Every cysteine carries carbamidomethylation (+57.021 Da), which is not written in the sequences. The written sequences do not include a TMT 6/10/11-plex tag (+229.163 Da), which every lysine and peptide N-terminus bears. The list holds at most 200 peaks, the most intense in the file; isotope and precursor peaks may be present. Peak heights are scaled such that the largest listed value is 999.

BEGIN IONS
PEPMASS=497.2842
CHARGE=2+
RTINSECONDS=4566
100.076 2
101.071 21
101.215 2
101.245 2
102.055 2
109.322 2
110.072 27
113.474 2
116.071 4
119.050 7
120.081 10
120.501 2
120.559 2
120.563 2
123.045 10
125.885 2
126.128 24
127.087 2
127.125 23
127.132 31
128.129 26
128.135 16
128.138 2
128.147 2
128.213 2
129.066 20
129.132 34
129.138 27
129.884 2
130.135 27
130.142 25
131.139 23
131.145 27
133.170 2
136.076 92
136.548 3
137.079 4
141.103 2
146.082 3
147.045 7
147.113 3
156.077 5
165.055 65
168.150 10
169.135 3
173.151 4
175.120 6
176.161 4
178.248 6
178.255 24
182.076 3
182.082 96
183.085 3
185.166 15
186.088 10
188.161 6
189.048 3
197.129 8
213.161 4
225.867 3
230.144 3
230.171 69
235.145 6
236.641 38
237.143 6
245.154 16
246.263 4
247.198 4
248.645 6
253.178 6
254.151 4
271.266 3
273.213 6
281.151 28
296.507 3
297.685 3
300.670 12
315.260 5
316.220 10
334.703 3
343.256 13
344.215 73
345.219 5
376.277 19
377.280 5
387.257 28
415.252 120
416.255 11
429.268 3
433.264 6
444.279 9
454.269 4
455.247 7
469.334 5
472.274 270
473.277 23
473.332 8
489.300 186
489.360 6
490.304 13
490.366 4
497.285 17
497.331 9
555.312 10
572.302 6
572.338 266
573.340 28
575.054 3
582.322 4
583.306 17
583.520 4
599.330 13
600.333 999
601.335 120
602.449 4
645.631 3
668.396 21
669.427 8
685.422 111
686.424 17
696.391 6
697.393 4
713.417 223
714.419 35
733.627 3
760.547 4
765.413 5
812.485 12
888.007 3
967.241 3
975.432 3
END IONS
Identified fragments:
| m/z | ion |
|---|---|
| 182.082 | y1 |
| 281.151 | y2 |
| 344.215 | b1 |
| 415.252 | b2 |
| 472.274 | b3 |
| 600.333 | b4 |
| 713.417 | b5 |
| 812.485 | b6 |
| 455.247 | b3-17 |
| 582.322 | b4-18 |
| 583.306 | b4-17 |
| 696.391 | b5-17 |
| 316.220 | a1 |
| 387.257 | a2 |
| 444.279 | a3 |
| 572.338 | a4 |
| 685.422 | a5 |
| 497.285 | precursor^2 |
| 129.066 | internal AG |
| 185.166 | internal IV-28 |
| 186.088 | internal GQ |
| 213.161 | internal IV |
| 101.071 | immonium Q |
| 136.076 | immonium Y |
| 230.171 | whole tag |
| 126.128 | tag reporter |
| 127.125 | tag reporter |
| 127.132 | tag reporter |
| 128.129 | tag reporter |
| 128.135 | tag reporter |
| 128.138 | tag reporter |
| 129.132 | tag reporter |
| 129.138 | tag reporter |
| 130.135 | tag reporter |
| 130.142 | tag reporter |
| 131.139 | tag reporter |
| 131.145 | tag reporter |
| 137.079 | immonium Y isotope |
| 183.085 | y1 isotope |
| 345.219 | b1 isotope |
| 416.255 | b2 isotope |
| 473.277 | b3 isotope |
| 573.340 | a4 isotope |
| 601.335 | b4 isotope |
| 686.424 | a5 isotope |
| 697.393 | b5-17 isotope |
| 714.419 | b5 isotope |
ID: NAGQIVY (99%)
Modifications: only the fixed ones
Intensity explained: 80%
Bonds covered: 6 of 6
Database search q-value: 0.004
Cleavage: one end was not made by the enzyme

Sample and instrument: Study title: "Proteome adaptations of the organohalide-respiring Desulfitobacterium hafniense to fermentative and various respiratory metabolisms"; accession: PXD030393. Sample from Desulfitobacterium hafniense DCB-2. Sample details: strain: DCB-2; material: cells; extract: OFF-Gel peptide fraction; fraction: 04. The proteins were cleaved with trypsin. Acquisition details: instrument Orbitrap Fusion Lumos, fragmentation HCD.